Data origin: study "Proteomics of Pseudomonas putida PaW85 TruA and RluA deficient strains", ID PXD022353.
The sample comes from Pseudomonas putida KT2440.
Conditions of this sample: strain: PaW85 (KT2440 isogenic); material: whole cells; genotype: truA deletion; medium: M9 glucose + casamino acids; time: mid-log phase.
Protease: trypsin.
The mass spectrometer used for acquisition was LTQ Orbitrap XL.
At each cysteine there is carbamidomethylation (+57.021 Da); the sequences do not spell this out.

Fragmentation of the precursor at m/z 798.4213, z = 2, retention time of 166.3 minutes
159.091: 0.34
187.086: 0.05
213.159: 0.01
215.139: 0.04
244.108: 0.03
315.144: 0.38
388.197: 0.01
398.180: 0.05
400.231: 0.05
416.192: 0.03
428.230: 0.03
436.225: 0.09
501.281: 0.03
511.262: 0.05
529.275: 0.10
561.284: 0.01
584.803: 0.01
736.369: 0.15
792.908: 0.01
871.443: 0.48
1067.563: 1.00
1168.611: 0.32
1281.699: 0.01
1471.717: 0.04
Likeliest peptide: AGWITPVPGGVGPMTR [strong, 90%]
Theoretical neutral mass: 1594.8290 Da
Precursor error: -0.6 ppm
Explained intensity: 89%
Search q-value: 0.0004
Organism: Pseudomonas putida
Measured neutral mass: 1594.828 Da
Annotated peaks: 159.091: W immonium | 215.139: int(IT) | 244.108: int(GW) | 315.144: b3 | 400.231: a4 | 428.230: b4 | 436.225: y9²⁺ | 501.281: a5 | 511.262: b5-H2O | 529.275: b5 | 561.284: y5 | 871.443: y9 | 1067.563: y11 | 1168.611: y12 | 1281.699: y13